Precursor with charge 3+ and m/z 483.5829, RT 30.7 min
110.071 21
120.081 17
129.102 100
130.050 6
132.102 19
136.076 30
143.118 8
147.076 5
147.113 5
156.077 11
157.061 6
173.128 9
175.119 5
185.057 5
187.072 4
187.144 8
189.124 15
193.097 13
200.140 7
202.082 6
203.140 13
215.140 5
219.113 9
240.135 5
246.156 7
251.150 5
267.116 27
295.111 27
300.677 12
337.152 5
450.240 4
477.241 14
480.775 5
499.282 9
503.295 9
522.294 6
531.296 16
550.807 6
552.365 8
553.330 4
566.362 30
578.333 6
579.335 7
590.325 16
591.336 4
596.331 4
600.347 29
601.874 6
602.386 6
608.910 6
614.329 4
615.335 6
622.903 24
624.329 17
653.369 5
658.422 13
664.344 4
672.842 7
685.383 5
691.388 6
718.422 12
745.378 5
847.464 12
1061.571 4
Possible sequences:
- SNGETLEKITNSR (99%)
Modified residues: none
Chemical formula: C58H101N19O24
Calculated monoisotopic mass: 1447.7267 Da
Cleavages seen: 8 of 12
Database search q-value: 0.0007
Protein match: Migration and invasion enhancer 1 (MIEN1, Q9BRT3)
Residues: 97-109
Fragment annotation: 624.33 -> y11++ | 590.33 -> y5+ | 531.30 -> y9++ | 477.24 -> y4+ | 718.42 -> y6+ | 847.46 -> y7+ | 672.84 -> y12-NH3++ | 615.34 -> y11-H2O++ | 202.08 -> b2+ | 522.29 -> y9-H2O++ | 185.06 -> b2-NH3+ | 480.78 -> y8++ | 175.12 -> y1+

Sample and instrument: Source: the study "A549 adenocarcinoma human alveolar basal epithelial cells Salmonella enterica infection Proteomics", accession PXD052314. Organisms in this study: Escherichia coli and Homo sapiens. Experimental condition: strain: A549; material: cells. Proteolytic digestion was not part of the sample preparation. Measured on Orbitrap Exploris 480 (HCD).